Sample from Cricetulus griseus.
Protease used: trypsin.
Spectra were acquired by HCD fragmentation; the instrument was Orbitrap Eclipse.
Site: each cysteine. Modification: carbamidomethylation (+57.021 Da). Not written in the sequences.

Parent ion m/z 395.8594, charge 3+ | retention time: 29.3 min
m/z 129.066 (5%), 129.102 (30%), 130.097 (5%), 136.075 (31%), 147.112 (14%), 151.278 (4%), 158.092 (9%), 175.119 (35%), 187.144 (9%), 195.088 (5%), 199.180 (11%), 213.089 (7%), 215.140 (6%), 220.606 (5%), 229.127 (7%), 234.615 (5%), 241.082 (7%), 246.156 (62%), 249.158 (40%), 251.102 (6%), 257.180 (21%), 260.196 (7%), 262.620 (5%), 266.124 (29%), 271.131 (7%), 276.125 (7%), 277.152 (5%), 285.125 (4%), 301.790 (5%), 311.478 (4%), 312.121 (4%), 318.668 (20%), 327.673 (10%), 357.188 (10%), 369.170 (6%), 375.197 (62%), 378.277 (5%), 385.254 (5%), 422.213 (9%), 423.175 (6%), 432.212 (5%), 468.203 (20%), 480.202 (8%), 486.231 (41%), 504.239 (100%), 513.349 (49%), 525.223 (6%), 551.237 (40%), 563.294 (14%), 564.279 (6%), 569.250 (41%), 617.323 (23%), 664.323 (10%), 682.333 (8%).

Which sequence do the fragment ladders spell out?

The precursor ion at m/z 395.8594 carries charge 3+, so its neutral mass is 1184.556 Da.

From a start of water plus a proton (19.018), the y ions read from the C-terminal end:
y1 175.119: +156.101 = R
y2 246.156: +71.037 = A
y3 375.197: +129.041 = E
y4 504.239: +129.042 = E
y5 617.323: +113.084 = L/I
Gap from the last y ion to MH+: 568.24 = residues not identified by this step

b series (read from the N-terminus; start 1.007, a proton):
b(n) 129.066: +128.059 = a gap (could be Q, or A + G, in either order)
b(n) 266.124: +137.058 = H
b(n) 468.203: +202.079 = a gap (could be A + M, or T + T, in either order)
b(n) 569.250: +101.047 = T
b(n) 682.333: +113.083 = L/I

That gives <gap 128.059>H<gap 202.079>TLEEAR; these steps do not settle the rest. Read L as L or I.

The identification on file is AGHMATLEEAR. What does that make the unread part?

AG accounts for the 128.059 gap (calc. 128.059).
MA accounts for the 202.079 gap (calc. 202.078).
Its calculated mass is 1184.561 Da, and the precursor gives 1184.556.

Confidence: 0.99
Peak labels: 129.07 (b2), 158.09 (y1-NH3), 175.12 (y1), 187.14 (TL-CO internal), 195.09 (GH internal), 215.14 (TL internal), 229.13 (y2-NH3), 246.16 (y2), 266.12 (b3), 276.13 (b6-H2O^2+), 285.13 (b6^2+), 357.19 (y3-H2O), 375.20 (y3), 468.20 (b5), 486.23 (y4-H2O), 504.24 (y4), 551.24 (b6-H2O), 569.25 (b6), 617.32 (y5), 664.32 (b7-H2O), 682.33 (b7)